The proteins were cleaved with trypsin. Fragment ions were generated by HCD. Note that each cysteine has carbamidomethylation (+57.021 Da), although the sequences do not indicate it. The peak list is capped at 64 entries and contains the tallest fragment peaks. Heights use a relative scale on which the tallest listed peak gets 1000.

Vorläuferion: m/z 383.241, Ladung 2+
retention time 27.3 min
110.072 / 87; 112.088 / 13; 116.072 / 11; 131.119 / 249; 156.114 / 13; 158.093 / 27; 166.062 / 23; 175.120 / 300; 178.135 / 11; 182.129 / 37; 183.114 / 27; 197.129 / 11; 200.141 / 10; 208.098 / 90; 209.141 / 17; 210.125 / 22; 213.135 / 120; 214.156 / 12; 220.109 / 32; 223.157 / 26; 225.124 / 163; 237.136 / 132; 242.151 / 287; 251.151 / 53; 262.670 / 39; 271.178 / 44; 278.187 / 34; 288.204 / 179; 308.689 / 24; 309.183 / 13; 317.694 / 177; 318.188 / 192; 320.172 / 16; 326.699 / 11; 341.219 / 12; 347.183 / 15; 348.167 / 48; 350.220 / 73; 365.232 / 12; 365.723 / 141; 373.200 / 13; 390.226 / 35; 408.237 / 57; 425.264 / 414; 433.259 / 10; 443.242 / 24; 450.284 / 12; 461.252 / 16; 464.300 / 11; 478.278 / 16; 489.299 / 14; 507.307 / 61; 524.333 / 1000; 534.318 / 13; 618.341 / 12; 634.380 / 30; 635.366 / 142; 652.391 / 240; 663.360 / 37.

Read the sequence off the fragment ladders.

Precursor neutral mass is 764.467 Da (m/z 383.241, charge state 2+).

y ladder from the C-terminus, baseline water + proton = 19.018:
y1 175.120: +156.102 = R
y2 288.204: +113.084 = L/I
y3 425.264: +137.060 = H
y4 524.333: +99.069 = V
y5 652.391: +128.058 = Q
Whole peptide (MH+) minus the last y ion: 113.08 = L/I

The b ions, taken from the N-terminus, build up from a proton (1.007):
b2 242.151: +241.144 = possibly L/I + Q
b3 341.219: +99.068 = V
b4 478.278: +137.059 = H
Interval from the last b ion to the full peptide (MH+ less H2O): 269.19 = possibly L/I + R

LQVHLR is the matched peptide, and its calculated mass is 764.466 Da. Telling L from I takes more than these masses.

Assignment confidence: 98%
Ions assigned: 175.120 (y1) | 288.204 (y2) | 425.264 (y3) | 524.333 (y4) | 262.670 (y4²⁺) | 652.391 (y5) | 326.699 (y5²⁺) | 242.151 (b2) | 341.219 (b3) | 478.278 (b4) | 158.093 (y1-NH3) | 271.178 (y2-NH3) | 408.237 (y3-NH3) | 507.307 (y4-NH3) | 635.366 (y5-NH3) | 318.188 (y5-NH3²⁺) | 225.124 (b2-NH3) | 461.252 (b4-NH3) | 214.156 (a2) | 450.284 (a4) | 209.141 (int VH-CO) | 223.157 (int HL-CO) | 237.136 (int VH) | 251.151 (int HL) | 350.220 (int VHL) | 110.072 (imm H) | 112.088 (imm R-NH3)